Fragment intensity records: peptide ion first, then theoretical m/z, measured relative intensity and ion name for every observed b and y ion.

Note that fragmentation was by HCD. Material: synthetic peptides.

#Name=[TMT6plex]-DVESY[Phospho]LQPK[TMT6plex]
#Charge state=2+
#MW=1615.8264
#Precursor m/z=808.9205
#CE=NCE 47
345.197/100 (b1)
376.276/23 (y1)
444.266/25 (b2)
473.328/65 (y2)
573.308/38 (b3)
601.387/2 (y3)
660.340/30 (b4)
714.471/1 (y4)
903.370/7 (b5)
1016.454/2 (b6)
END

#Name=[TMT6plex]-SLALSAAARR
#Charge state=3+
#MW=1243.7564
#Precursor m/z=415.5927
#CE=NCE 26
175.119/48 (y1)
201.632/3 (y3^2)
237.151/11 (y4^2)
272.669/17 (y5^2)
316.185/28 (y6^2)
317.202/4 (b1)
331.220/3 (y2)
372.727/8 (y7^2)
402.257/18 (y3)
408.246/4 (y8^2)
430.286/18 (b2)
464.788/5 (y9^2)
473.294/21 (y4)
501.323/100 (b3)
535.830/64 (b9^2)
544.331/74 (y5)
631.363/19 (y6)
701.440/22 (b5)
744.448/2 (y7)
772.477/10 (b6)
843.514/5 (b7)
914.551/2 (b8)
END

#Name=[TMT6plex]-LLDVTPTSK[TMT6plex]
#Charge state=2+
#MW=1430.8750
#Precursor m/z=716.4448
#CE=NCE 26
343.254/45 (b1)
376.276/13 (y1)
456.338/31 (b2)
463.308/9 (y2)
564.355/3 (y3)
571.365/100 (b3)
661.408/86 (y4)
670.434/41 (b4)
762.456/46 (y5)
771.481/55 (b5)
861.524/62 (y6)
969.582/4 (b7)
976.551/26 (y7)
1056.614/4 (b8)
1089.635/29 (y8)
END

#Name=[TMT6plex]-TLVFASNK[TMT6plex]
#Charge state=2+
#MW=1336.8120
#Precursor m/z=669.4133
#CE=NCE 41
331.218/84 (b1)
376.276/28 (y1)
444.302/100 (b2)
490.319/21 (y2)
543.370/69 (b3)
577.351/38 (y3)
648.388/35 (y4)
690.439/36 (b4)
761.476/22 (b5)
795.456/45 (y5)
848.508/8 (b6)
894.525/16 (y6)
962.551/5 (b7)
1007.609/11 (y7)
END

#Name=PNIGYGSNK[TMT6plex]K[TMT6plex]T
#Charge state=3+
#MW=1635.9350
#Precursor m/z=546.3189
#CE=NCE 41
120.066/3 (y1)
212.103/100 (b2)
325.187/4 (b3)
382.208/2 (b4)
417.794/5 (y3^2)
474.816/8 (y4^2)
477.323/18 (y2)
518.332/10 (y5^2)
546.843/48 (y6^2)
628.374/29 (y7^2)
656.885/79 (y8^2)
713.427/23 (y9^2)
770.448/14 (y10^2)
1092.678/5 (y6)
1255.741/2 (y7)
1312.763/5 (y8)
END

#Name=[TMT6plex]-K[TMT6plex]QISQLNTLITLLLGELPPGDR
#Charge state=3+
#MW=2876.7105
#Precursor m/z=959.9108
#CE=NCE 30
175.119/13 (y1)
444.220/7 (y4)
522.334/13 (b5^2)
541.273/80 (y5)
578.876/20 (b6^2)
635.898/27 (b7^2)
654.357/27 (y6)
686.422/67 (b8^2)
742.964/100 (b9^2)
783.400/13 (y7)
799.506/87 (b10^2)
840.421/93 (y8)
850.030/87 (b11^2)
906.572/67 (b12^2)
953.505/67 (y9)
963.114/60 (b13^2)
1019.656/20 (b14^2)
1048.166/13 (b15^2)
1066.589/47 (y10)
1112.688/27 (b16^2)
1169.230/20 (b17^2)
1179.673/20 (y11)
1280.721/53 (y12)
1393.805/27 (y13)
END

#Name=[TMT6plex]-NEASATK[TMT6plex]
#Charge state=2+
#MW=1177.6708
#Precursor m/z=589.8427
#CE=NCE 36
344.213/63 (b1)
376.276/68 (y1)
473.256/100 (b2)
477.323/28 (y2)
544.293/35 (b3)
548.361/31 (y3)
631.325/28 (b4)
635.393/37 (y4)
702.362/22 (b5)
706.430/95 (y5)
803.410/33 (b6)
835.472/32 (y6)
END

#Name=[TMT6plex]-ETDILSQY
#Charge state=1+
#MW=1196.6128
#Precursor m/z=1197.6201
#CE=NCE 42
359.213/15 (b1)
460.260/7 (b2)
575.287/100 (b3)
688.371/9 (b4)
801.456/3 (b5)
END